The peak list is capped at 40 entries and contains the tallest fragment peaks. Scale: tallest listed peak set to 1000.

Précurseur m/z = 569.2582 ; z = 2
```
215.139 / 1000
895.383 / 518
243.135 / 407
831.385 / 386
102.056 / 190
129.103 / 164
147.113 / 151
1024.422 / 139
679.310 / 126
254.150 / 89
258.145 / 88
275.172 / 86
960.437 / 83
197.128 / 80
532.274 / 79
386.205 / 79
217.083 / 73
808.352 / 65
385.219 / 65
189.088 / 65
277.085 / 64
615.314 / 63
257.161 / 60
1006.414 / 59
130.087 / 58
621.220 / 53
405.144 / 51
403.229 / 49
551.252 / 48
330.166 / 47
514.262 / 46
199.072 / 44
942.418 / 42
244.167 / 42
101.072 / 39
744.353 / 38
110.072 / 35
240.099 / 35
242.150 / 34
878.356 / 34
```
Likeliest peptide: LESEM(+15.99)EQQK (prob. 99%)
Mods: oxidation on M5
Elemental formula: C45H76N12O20S
Theoretical neutral mass: 1136.5020 Da
Error: -0.1 ppm
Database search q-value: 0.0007
Order taken from the database: none
Peak assignments: {"101.072": "imm(Q)", "102.056": "imm(E)", "129.103": "y1-H2O", "130.087": "y1-NH3", "147.113": "y1", "189.088": "int. ES-CO", "199.072": "int. ES-H2O", "215.139": "a2", "217.083": "int. ES", "243.135": "b2", "257.161": "y2-H2O", "258.145": "y2-NH3", "275.172": "y2", "277.085": "int. EM(+15.99)", "330.166": "b3", "385.219": "y3-H2O", "386.205": "y3-NH3", "403.229": "y3", "405.144": "int. M(+15.99)EQ", "514.262": "y4-H2O", "532.274": "y4", "615.314": "y5-CH4SO", "679.310": "y5", "744.353": "y6-CH4SO", "808.352": "y6", "831.385": "y7-CH4SO", "878.356": "y7-NH3", "895.383": "y7", "1006.414": "y8-H2O", "1024.422": "y8"}

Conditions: For digestion, trypsin was used. Instrument and fragmentation method: Q Exactive HF, HCD.